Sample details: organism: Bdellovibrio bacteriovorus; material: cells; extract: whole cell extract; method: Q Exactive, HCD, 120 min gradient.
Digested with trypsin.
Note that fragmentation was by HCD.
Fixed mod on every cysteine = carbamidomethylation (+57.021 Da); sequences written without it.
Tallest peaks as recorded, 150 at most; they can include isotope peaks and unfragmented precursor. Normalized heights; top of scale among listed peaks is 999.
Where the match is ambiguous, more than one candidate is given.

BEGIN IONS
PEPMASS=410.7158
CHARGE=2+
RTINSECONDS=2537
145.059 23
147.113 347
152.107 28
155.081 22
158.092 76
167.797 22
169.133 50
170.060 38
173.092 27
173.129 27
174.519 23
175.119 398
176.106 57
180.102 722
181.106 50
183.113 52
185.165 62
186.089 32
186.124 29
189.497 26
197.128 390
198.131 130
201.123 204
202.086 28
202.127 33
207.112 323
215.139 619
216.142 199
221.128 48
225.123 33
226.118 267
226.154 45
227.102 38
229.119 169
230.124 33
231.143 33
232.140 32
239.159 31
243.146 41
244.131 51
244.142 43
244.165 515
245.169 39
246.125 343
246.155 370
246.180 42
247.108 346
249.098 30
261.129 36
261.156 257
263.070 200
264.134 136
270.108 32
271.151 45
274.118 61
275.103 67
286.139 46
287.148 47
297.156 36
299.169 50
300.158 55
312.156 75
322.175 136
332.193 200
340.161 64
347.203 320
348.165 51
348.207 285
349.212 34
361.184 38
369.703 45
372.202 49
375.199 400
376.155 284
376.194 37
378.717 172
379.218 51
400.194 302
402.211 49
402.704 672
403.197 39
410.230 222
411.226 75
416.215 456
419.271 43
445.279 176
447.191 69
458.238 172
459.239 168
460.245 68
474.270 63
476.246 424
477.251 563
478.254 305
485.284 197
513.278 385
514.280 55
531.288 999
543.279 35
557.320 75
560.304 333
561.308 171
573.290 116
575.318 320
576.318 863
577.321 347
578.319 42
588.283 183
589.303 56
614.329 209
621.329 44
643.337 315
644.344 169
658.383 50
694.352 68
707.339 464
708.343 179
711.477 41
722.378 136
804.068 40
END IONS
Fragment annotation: 147.11 (y1+) | 261.16 (y2+) | 332.19 (y3+) | 445.28 (y4+) | 560.30 (y5+) | 707.34 (y6+) | 261.13 (b2+) | 376.16 (b3+) | 243.15 (y2-H2O+) | 244.13 (y2-NH3+) | 543.28 (y5-NH3+) | 643.34 (y6-CH4SO+) | 197.13 (b2-CH4SO+) | 312.16 (b3-CH4SO+) | 378.72 (parent-CH4SO++) | 198.13 (b2-CH4SO+ 13C) | 379.22 (parent-CH4SO++ 13C) | 561.31 (y5+ 13C) | 644.34 (y6-CH4SO+ 13C) | 708.34 (y6+ 13C)
Candidate: IM[+15.9949]DLANK
ID confidence: probable, 90%
Molecular formula: C34H61N9O12S
Monoisotopic mass: 819.4160 Da
Precursor mass error: +1.2 ppm
Matched intensity: 20%
Cleavages seen: 6 of 6
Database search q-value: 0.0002
Source protein: Lipopolysaccharide biosynthesis protein (rffA, Q6MLY2)
Position in protein: 139-145
Observed mass: 819.417 Da
Order taken from the database: none